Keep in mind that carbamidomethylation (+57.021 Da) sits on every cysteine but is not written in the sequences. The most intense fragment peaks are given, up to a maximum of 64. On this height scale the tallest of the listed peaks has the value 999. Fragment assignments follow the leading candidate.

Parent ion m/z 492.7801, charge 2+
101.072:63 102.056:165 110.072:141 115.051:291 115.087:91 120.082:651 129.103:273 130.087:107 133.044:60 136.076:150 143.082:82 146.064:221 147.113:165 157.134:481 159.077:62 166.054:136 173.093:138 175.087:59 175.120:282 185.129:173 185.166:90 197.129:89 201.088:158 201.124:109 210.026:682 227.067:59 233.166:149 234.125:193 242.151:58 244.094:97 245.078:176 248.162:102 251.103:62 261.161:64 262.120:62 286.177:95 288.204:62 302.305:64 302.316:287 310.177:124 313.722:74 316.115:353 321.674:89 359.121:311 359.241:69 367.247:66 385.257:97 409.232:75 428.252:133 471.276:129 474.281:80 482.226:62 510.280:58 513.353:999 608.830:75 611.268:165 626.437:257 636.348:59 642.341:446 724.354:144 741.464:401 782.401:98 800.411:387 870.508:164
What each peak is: 175.12 -> y1; 385.26 -> y3; 513.35 -> y4; 741.46 -> y6; 870.51 -> y7; 244.09 -> b2; 367.25 -> y3-H2O; 227.07 -> b2-NH3; 102.06 -> E immonium
Candidate: NEVEKLPR [probable]
Modified residues: none
Mass error: +5.7 ppm
Intensity explained: 20%
Protein: Serine/threonine-protein kinase 10 (STK10, E1BK52)
Protein positions: 664-671
Organism: Bos taurus
Neutral mass: 983.546 Da

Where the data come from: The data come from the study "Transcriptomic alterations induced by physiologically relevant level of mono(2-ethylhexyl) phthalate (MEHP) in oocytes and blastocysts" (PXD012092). Taxon: Bos taurus. Conditions of this sample: material: in vitro matured oocytes (pool of 200). Cleaved with trypsin. Mass spectrometer used: Q Exactive.